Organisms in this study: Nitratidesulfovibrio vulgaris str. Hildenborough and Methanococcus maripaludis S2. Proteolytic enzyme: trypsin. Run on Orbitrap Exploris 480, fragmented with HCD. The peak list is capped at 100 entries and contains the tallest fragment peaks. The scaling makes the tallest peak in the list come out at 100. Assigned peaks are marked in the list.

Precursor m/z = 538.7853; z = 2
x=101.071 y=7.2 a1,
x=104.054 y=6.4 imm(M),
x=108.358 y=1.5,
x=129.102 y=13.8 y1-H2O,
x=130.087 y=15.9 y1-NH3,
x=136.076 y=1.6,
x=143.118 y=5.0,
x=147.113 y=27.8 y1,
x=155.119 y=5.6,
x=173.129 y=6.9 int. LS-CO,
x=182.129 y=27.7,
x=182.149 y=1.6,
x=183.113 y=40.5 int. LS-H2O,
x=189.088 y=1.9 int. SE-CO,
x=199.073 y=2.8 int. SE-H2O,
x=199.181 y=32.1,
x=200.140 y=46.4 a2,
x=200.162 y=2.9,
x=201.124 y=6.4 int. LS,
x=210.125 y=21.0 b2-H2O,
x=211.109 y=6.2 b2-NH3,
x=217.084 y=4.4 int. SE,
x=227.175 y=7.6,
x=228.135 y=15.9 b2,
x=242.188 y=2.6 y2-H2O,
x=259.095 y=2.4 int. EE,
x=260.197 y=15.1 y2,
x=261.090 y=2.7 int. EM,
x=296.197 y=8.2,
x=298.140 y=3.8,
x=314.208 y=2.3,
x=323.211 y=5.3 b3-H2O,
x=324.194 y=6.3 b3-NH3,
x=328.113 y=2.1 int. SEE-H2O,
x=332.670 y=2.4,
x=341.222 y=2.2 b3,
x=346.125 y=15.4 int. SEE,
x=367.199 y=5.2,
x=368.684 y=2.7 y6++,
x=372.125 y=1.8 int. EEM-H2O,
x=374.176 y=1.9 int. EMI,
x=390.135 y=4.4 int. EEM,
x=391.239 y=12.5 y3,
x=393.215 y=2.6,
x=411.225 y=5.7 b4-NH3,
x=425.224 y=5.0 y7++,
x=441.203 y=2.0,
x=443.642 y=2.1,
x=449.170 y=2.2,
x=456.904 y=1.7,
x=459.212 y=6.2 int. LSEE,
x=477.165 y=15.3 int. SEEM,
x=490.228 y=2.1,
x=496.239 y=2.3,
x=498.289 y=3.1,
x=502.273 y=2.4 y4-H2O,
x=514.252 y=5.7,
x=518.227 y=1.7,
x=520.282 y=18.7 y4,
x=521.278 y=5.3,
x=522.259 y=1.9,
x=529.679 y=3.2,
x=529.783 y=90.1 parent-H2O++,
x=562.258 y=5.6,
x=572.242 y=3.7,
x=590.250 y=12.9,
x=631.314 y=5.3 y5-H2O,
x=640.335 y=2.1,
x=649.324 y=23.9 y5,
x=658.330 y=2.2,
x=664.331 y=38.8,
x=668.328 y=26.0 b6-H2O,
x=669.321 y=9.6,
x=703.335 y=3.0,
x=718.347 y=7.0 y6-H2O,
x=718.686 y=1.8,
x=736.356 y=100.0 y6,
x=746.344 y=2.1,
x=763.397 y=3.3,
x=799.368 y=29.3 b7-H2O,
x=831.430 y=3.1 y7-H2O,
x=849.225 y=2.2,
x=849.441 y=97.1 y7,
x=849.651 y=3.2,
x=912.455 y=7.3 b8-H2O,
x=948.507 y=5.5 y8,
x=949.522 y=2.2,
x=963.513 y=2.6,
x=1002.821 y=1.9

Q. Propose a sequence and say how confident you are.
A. QVLSEEMIK [90%]

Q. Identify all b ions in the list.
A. b2 and b3.

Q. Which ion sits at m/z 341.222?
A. Peak m/z 341.222 -> b3: the first 3 residues (QVL), charge 1+.

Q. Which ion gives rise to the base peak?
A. The peak at m/z 736.356 belongs to y6, i.e. the last 6 residues (SEEMIK), charge 1+.

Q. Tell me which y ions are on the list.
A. y1, y2, y3, y4, y5, y6, y7 and y8.